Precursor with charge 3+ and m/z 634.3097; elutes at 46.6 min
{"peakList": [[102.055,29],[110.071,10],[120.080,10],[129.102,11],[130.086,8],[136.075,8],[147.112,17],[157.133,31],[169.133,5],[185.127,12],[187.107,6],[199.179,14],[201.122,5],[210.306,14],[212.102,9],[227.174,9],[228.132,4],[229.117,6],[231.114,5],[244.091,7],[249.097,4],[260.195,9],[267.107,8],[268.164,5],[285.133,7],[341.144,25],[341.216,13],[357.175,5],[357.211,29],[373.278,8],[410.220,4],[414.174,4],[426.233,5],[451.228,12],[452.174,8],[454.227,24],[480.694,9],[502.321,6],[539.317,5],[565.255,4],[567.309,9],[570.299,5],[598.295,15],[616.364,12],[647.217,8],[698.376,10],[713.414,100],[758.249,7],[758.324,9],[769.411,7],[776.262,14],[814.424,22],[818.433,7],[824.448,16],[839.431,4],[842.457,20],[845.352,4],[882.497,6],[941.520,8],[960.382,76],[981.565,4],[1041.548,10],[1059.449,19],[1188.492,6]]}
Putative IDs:
#1 AIEHFC(+57.02)SDVEPNELLK | 99%
Molecular formula: C83H129N21O28S
Monoisotopic mass: 1899.9037 Da
Precursor mass error: +1.9 ppm
Bond coverage: 13 of 15
Source protein: Golgi apparatus protein 1-like isoform X1 (LOC116292546, A0A6P8HIS0)
Protein positions: 861-876
Precursor neutral mass: 1899.907 Da
Residues the ladder does not order: A1-I2, E3-H4
Annotation:
imm. E 102.055
imm. H 110.071
imm. F 120.080
y1-H2O 129.102
y1-NH3 130.086
y1 147.112
a2 157.133
b2 185.127
internal LL-CO 199.179
internal VE-CO 201.122
internal PN 212.102
internal LL 227.174
internal VE 229.117
internal NE 244.091
internal EH-H2O 249.097
y2 260.195
internal EH 267.107
internal HF 285.133
internal EPN 341.144
internal NEL 357.175
y6++ 357.211
y3 373.278
b7-H2O++ 414.174
b4 451.228
internal PNEL 454.227
b8++ 480.694
y4 502.321
internal PNELL 567.309
a5 570.299
b5 598.295
y5 616.364
y6 713.414
b6 758.324
y7-H2O 824.448
y7 842.457
b7 845.352
y8 941.520
b8 960.382
b9 1059.449
b10 1188.492

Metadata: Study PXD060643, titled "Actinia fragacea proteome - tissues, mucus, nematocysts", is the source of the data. The sample material stems from Actinia fragacea. Protease: trypsin. Data were collected on Q Exactive HF.